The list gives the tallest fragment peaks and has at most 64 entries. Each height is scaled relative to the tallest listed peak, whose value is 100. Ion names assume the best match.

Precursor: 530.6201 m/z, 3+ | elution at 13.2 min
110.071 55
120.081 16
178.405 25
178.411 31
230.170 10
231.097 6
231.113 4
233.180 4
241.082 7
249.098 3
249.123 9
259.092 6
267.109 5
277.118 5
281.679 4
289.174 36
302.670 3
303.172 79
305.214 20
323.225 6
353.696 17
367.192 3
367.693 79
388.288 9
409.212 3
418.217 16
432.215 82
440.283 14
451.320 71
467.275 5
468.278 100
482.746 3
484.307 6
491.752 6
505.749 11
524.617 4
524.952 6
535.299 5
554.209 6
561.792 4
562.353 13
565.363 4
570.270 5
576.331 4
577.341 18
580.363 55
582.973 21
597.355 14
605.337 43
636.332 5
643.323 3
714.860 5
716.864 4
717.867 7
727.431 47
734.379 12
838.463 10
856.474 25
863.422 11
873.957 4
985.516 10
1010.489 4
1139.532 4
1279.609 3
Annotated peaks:
451.32	y1 +K(+304.21)
580.36	y2 +E
727.43	y3 +F
856.47	y4 +E
985.52	y5 +E
561.79	y6 2+ +H
468.28	b1 +(+304.21)-Y
605.34	b2 +H
303.17	b2 2+
734.38	b3 +E
367.69	b3 2+
863.42	b4 +E
432.22	b4 2+
1010.49	b5 +F
505.75	b5 2+
1139.53	b6 +E
570.27	b6 2+
562.35	y2-H2O
281.68	y2-H2O 2+
838.46	y4-H2O
440.28	a1
577.34	a2
524.62	parent-H2O 3+
231.10	int EE-CO
241.08	int EE-H2O
249.10	int HE-H2O
249.12	int EF-CO
259.09	int EE
267.11	int HE
277.12	int EF
110.07	Imm-H
120.08	Imm-F
305.21	whole tag
524.95	parent-H2O 3+ isotope
First choice: (+304.21)-YHEEFEK(+304.21) (firm, 99%)
Explained intensity: 76%
Bonds covered: 6 of 6
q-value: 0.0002
Protein match: LIM and SH3 domain protein 1 (LASP1, Q14847)
Protein positions: 122-128
Protein's organism: Homo sapiens
Observed mass: 1588.838 Da
Order not fixed by the main ion series: none

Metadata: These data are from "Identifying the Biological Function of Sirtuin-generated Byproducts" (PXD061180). Taxonomy: Homo sapiens. Conditions of this sample: strain: HCT116; material: cell lysate; extract: soluble fraction after 48-58 °C heat gradient; multiplexed treatments: water control, O-acetyl-ADP-ribose, ADP-ribose, nicotinamide, NAD, AMP (1 mM each). Proteolysis: trypsin. Instrument: Orbitrap Fusion Lumos (fragmentation by HCD).